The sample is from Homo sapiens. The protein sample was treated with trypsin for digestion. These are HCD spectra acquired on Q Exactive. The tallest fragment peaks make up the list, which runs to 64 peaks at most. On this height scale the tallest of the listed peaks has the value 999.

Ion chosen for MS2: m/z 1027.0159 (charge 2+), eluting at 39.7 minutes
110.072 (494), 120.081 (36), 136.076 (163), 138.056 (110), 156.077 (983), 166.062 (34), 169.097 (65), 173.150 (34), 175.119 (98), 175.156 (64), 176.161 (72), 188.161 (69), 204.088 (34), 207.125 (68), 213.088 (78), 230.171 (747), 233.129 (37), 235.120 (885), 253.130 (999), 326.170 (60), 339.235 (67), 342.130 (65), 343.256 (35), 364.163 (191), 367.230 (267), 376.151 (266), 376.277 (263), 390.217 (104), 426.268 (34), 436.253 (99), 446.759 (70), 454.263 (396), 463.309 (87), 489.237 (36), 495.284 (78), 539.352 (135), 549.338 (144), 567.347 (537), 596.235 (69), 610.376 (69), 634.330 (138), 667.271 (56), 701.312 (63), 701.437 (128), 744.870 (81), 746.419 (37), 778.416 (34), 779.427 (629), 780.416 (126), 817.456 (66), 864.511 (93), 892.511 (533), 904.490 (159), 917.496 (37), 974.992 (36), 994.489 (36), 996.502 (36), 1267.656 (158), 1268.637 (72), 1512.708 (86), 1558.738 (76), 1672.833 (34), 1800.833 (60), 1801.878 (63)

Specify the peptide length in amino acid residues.
Number of residues: 16.

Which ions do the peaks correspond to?
y1 at 156.077, y2 at 253.130, b1 at 367.230, b2 at 454.263, b3 at 567.347, b5 at 779.427, b6 at 892.511, b9 at 1267.656, b9 2+ at 634.330, y2-H2O at 235.120, y3-H2O at 364.163, b2-H2O at 436.253, b3-H2O at 549.338, a1 at 339.235, a2 at 426.268, a3 at 539.352, a6 at 864.511, PD internal at 213.088, LPD internal at 326.170, PYD internal at 376.151, DLPY internal at 489.237, PYDYG internal at 596.235, PYDYGA internal at 667.271, PDLPYD internal at 701.312, imm(H) at 110.072, imm(Y) at 136.076, cleaved tag at 230.171

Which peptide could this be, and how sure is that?
(+229.16)-HSLPDLPYDYGALEPH
How sure: confident

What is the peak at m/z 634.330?
mz=634.330; ion=b9 2+; description=the first 9 residues (HSLPDLPYD), charge 2+

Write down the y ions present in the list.
y1 and y2.

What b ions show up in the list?
b1, b2, b3, b5, b6 and b9.

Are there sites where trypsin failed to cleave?
No missed cleavages.